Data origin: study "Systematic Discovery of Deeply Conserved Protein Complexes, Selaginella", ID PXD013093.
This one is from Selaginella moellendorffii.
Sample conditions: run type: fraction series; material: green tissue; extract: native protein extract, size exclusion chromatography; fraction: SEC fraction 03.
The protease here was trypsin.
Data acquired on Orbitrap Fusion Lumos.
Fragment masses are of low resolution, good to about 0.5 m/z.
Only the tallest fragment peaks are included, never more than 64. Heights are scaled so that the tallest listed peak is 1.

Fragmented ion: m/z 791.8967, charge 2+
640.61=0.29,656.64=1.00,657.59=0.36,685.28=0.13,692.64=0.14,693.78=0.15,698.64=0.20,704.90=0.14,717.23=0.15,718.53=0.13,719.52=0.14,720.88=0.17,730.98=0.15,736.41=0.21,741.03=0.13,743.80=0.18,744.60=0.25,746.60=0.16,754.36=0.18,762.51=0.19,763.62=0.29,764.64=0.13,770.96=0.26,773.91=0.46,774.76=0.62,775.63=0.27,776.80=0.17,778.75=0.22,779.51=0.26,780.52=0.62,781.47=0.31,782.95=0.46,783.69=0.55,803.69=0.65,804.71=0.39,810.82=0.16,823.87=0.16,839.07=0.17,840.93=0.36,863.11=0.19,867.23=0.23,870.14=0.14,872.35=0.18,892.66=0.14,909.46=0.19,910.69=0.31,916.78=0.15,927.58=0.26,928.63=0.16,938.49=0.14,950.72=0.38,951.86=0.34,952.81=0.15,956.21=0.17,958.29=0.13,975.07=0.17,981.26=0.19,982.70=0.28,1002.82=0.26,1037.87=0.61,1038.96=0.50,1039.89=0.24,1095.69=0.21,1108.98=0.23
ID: ADNSSASFFPISALR
Confidence in the match: strong
Mass error: +0.1 ppm | Matched intensity: 35% | Backbone bonds with an ion: 4 of 14 | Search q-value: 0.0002 | From protein: Peroxin/Ferlin domain-containing protein (SELMODRAFT_447723, D8T1T1)
Assignments: y6 at 656.64, y6 iso1 at 657.59, b8-H2O at 762.51, b8 at 780.52, b8 iso1 at 781.47, parent-H2O^2 at 782.95, y7 at 803.69, y7 iso1 at 804.71, b9 at 927.58, b9 iso1 at 928.63, y8 at 950.72, y9 at 1037.87, y9 iso1 at 1038.96